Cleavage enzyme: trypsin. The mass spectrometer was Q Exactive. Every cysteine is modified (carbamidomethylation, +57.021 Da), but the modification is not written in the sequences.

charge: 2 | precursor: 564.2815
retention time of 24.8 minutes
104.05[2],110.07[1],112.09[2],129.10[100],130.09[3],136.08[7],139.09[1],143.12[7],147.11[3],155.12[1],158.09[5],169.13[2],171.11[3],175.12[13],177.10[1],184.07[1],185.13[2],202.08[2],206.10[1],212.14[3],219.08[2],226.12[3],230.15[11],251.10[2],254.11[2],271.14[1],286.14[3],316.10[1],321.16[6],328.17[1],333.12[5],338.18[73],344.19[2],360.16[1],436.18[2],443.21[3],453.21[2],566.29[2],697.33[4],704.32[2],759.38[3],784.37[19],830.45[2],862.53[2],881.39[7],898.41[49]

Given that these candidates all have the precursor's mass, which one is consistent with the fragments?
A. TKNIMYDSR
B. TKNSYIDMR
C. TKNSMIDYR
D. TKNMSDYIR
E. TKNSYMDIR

Final answer: C, TKNSMIDYR.

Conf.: secure
Matched peaks: 104.05 -> M immonium, 112.09 -> R-NH3 immonium, 136.08 -> Y immonium, 158.09 -> y1-NH3, 175.12 -> y1, 184.07 -> int(NS-H2O), 202.08 -> int(NS), 212.14 -> b2-H2O, 219.08 -> int(SM), 230.15 -> b2, 321.16 -> y2-NH3, 333.12 -> int(NSM), 338.18 -> y2, 344.19 -> b3, 360.16 -> int(MID), 436.18 -> y3-NH3, 453.21 -> y3, 566.29 -> y4, 697.33 -> y5, 784.37 -> y6, 898.41 -> y7